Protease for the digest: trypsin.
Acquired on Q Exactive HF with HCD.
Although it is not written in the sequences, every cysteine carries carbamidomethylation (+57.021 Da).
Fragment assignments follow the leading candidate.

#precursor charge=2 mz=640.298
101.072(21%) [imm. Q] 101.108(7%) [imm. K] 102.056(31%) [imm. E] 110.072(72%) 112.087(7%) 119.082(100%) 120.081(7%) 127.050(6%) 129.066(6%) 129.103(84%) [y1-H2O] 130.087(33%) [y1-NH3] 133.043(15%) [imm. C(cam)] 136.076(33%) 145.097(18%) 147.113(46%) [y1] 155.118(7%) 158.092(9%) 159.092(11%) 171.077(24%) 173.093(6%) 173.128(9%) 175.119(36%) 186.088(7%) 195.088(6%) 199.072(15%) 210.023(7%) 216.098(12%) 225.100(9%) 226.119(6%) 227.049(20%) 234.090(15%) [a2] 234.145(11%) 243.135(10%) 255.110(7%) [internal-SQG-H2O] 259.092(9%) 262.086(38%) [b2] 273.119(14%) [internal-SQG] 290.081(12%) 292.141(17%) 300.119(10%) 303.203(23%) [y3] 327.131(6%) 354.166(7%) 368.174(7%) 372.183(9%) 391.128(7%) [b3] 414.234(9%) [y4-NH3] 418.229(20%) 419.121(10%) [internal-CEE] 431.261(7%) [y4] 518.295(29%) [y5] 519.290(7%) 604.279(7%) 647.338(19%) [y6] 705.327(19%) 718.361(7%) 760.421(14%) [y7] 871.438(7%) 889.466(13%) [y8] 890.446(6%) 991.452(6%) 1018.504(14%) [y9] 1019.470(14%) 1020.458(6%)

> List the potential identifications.
1. TCEELESQGVK | firm, 99%

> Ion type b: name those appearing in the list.
b2 and b3.

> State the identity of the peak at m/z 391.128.
m/z 391.128: b3, the first 3 residues (TCE), charge 1+.

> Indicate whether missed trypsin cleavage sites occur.
The peptide contains none.